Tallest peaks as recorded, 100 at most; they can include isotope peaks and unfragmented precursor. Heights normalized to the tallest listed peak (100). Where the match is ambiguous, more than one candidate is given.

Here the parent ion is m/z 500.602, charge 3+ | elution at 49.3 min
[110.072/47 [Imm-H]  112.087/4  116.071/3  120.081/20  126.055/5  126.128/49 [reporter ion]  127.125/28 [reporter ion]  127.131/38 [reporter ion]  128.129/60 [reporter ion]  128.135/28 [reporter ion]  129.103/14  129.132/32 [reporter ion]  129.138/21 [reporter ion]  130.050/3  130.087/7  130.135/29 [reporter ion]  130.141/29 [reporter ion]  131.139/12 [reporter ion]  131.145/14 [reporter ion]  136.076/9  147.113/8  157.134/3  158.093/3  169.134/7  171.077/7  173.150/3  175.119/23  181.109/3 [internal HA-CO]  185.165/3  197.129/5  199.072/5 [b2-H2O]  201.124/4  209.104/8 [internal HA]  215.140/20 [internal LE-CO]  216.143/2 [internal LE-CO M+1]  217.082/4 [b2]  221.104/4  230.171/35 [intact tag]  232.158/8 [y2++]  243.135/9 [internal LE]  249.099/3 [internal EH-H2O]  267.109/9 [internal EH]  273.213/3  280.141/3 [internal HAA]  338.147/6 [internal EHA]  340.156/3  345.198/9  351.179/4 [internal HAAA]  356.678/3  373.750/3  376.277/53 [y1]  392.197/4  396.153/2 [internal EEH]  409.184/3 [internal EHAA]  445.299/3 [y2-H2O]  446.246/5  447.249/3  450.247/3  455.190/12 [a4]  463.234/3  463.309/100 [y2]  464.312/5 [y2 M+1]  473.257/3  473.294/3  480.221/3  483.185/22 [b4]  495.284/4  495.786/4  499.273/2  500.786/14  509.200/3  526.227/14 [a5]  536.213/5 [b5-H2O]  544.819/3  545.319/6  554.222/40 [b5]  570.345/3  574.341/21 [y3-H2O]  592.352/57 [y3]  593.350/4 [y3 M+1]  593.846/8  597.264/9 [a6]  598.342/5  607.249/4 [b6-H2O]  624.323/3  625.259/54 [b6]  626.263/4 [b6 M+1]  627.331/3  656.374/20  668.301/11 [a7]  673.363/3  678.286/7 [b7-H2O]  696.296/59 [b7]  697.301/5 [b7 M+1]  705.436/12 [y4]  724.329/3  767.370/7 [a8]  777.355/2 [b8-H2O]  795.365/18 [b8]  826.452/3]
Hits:
* SEEHAAAVLESK[+229.1629] 0.99
Modifications: a TMT 6/10/11-plex tag on K12
Share of listed intensity explained: 80%
Bond coverage: 9 of 11
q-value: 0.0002
Observed mass: 1498.784 Da

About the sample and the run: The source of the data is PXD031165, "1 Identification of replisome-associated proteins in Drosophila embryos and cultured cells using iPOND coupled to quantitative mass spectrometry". Organism: Drosophila melanogaster. Recorded for this sample: extract: iPOND streptavidin pull-down of EdU-labelled nascent chromatin; multiplexed conditions: EdU pulse and thymidine chase replicates. The protease here was trypsin. Method used for fragmentation: HCD.